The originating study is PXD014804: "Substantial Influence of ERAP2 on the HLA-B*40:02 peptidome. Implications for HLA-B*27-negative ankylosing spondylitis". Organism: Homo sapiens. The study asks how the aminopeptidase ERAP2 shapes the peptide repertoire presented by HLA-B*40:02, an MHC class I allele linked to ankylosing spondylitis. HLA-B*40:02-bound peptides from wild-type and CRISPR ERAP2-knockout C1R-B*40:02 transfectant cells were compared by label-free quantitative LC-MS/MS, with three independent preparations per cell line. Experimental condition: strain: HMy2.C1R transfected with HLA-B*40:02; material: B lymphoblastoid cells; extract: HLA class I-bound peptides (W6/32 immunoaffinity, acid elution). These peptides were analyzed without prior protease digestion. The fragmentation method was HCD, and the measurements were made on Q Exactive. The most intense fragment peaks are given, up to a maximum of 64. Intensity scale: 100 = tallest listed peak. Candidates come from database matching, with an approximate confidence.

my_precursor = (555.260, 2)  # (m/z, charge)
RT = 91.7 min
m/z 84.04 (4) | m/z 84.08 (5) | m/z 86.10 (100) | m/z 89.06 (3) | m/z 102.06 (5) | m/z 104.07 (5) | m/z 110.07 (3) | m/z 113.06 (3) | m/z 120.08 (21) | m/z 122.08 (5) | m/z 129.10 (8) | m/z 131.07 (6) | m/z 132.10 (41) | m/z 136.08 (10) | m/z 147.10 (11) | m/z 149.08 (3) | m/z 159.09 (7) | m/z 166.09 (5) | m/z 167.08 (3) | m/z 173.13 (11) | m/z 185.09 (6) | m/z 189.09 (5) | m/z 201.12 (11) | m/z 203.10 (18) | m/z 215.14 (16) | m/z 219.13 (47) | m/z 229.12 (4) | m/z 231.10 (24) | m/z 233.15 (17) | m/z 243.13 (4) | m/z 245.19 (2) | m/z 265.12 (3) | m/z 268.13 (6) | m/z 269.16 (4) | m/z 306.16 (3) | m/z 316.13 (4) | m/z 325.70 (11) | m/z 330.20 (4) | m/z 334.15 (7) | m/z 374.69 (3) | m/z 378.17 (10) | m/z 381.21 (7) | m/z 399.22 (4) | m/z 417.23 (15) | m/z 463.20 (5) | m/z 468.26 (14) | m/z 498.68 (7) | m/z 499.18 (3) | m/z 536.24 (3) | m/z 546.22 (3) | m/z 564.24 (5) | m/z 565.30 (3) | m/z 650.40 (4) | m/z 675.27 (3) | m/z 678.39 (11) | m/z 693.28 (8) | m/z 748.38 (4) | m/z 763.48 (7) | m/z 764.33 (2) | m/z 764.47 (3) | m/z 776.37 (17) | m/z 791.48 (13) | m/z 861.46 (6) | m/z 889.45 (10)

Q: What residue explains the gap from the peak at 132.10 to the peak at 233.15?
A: The gap comes to 101.05. The residue that fits is threonine (T), residue mass 101.05.

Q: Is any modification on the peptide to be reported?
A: The answer is no.

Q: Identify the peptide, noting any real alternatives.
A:
* TEFWEPSTL (secure)

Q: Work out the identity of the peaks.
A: {"y1": 132.10, "y2": 233.15, "y4": 417.23, "b2": 231.10, "b3": 378.17, "b4": 564.24, "b5": 693.28, "y2-18": 215.14, "y4-18": 399.22, "b5-18": 675.27, "a2": 203.10, "int PS-18": 167.08, "int PS": 185.09, "int ST": 189.09, "int FW-28": 306.16, "int WE": 316.13, "int FW": 334.15, "int EFW": 463.20, "imm. E-18": 84.04, "imm. L/I": 86.10, "imm. E": 102.06, "imm. F": 120.08, "imm. W": 159.09}

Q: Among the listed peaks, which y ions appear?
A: y1, y2 and y4.

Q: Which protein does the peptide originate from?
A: Nuclear exosome regulator NRDE2 (NRDE2, Q9H7Z3), residues 392 to 400.